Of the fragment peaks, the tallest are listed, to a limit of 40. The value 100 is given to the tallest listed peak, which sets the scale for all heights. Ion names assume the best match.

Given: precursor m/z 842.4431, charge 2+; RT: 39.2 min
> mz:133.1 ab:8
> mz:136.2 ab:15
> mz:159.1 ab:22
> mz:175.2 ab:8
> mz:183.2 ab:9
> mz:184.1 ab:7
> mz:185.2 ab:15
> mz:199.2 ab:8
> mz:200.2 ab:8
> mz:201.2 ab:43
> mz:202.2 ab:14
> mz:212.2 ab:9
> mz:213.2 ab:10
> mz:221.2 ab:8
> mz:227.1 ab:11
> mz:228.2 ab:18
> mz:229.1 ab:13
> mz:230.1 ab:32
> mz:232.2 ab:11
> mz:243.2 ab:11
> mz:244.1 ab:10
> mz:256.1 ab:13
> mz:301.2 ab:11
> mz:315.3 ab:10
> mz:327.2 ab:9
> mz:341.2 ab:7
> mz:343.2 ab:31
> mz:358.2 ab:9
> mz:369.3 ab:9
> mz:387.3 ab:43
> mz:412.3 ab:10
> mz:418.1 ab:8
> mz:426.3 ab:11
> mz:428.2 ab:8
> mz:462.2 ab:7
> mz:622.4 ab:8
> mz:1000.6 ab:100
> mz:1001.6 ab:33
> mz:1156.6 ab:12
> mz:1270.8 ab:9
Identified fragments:
m/z 175.2: y1 +R
m/z 232.2: y2 +G
m/z 462.2: y4 +TE
m/z 1000.6: y9
m/z 1156.6: y11 +GV
m/z 1270.8: y12 +N
m/z 228.2: b2 +LN
m/z 343.2: y3-H2O
m/z 159.1: immonium W
m/z 1001.6: y9 M+1
Shortlist:
* LNWNGVPTQVITEGR, 0.99
Mods: none
Theoretical neutral mass: 1682.8740 Da
Precursor error: -1.4 ppm
Cleavages seen: 7 of 14
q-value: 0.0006
Protein's organism: Apis mellifera
Peptide ends: one end was not made by the enzyme

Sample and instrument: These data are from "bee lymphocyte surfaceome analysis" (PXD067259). In terms of species, the sample is from Apis mellifera. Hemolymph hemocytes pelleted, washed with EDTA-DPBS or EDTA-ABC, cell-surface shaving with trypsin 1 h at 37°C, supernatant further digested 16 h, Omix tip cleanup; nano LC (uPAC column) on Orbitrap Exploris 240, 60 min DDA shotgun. Conditions of this sample: material: hemocytes; extract: cell-surface tryptic shaving peptides. For digestion, trypsin was used. The measurements used Orbitrap Exploris 240 as the mass spectrometer and HCD for fragmentation. Fragment tolerance: 0.5 m/z.